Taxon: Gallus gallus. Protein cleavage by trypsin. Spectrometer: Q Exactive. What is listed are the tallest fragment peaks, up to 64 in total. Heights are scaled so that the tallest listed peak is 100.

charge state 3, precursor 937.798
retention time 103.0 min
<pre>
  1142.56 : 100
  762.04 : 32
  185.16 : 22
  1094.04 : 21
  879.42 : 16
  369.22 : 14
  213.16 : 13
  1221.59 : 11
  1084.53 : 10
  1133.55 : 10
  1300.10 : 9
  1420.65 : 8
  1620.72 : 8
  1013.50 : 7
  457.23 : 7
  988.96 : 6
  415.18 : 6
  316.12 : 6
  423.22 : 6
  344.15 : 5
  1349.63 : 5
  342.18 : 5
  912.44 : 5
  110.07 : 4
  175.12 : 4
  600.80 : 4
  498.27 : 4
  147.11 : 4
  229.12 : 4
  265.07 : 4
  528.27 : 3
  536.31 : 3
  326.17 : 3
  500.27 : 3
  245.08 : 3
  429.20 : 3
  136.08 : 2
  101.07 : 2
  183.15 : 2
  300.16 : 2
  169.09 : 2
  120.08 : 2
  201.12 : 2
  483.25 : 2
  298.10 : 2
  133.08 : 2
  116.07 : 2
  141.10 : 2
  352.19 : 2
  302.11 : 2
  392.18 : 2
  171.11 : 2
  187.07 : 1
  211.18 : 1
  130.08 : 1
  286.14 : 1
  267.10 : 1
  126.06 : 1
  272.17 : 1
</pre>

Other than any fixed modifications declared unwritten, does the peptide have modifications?
No, none to report.

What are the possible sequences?
IVEDAPPIDLQAEAQHATGEVEEPPR (confidence 0.99)

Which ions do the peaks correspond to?
imm(Q) 101.07; imm(H) 110.07; y1 175.12; a2 185.16; int VE-CO 201.12; b2 213.16; int VE 229.12; int ED 245.08; int GEV 286.14; int PID 326.17; int VED 344.15; y3-NH3 352.19; y3 369.22; int VEDA 415.18; int PPID 423.22; b4 457.23; y4 498.27; a5 500.27; b5 528.27; int PPIDL 536.31; y8 912.44; y18++ 988.96; y9 1013.50; y10 1084.53; y20++ 1094.04; y21-H2O++ 1133.55; y21++ 1142.56; y11 1221.59; y24++ 1300.10

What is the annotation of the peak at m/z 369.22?
m/z 369.22 corresponds to y3, i.e. the last 3 residues (PPR), charge 1+.